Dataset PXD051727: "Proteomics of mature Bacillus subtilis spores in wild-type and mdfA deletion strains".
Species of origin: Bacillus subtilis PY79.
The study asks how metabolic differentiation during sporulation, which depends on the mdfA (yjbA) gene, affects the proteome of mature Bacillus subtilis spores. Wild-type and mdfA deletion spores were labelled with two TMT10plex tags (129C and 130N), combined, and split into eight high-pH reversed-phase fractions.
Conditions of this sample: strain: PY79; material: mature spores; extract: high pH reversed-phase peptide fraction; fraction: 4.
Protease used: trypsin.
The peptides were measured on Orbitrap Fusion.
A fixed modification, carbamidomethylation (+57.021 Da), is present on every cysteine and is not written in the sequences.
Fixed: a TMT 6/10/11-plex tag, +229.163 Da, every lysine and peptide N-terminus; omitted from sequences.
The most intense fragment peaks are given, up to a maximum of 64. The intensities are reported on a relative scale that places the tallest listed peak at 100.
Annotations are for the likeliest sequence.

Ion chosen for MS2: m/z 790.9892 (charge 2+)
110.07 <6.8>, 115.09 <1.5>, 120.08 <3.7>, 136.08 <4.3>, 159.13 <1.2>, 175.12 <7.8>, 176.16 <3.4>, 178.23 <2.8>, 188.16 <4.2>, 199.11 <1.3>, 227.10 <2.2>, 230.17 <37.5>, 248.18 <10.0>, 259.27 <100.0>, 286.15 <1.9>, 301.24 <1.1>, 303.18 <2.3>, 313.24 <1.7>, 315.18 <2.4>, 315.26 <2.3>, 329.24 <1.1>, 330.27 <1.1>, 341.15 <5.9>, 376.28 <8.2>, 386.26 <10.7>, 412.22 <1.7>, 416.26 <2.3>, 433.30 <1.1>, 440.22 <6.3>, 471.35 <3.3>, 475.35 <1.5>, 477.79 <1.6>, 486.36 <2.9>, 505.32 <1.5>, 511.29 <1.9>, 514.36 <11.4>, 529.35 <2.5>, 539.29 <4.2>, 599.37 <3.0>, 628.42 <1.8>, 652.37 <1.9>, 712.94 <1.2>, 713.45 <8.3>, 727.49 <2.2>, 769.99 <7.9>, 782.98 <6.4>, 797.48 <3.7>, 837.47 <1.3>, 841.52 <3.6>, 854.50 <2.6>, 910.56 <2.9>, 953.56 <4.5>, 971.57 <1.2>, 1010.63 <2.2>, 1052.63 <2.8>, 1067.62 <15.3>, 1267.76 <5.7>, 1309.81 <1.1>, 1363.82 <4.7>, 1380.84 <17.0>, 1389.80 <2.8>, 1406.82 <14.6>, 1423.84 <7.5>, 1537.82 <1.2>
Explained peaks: 376.28 y1; 475.35 y2; 953.56 y6; 1052.63 y7; 329.24 b1; 416.26 b2; 529.35 b3; 628.42 b4; 301.24 a1; 120.08 immonium F; 230.17 intact tag
Ranked matches:
1) VSLVFM[Oxidation]LAVK | fairly high, 90%
Formula: C69[13C]8H131N13[15N]2O17S
Calculated mass: 1579.9777 Da
Mass error: -8.8 ppm
Cleavages seen: 6 of 9
From protein: Transcriptional regulator ManR (manR, O31644)
Position in protein: 597-606
Species: Bacillus subtilis
Measured neutral mass: 1579.964 Da
Residues whose order the peaks leave open: F5-A8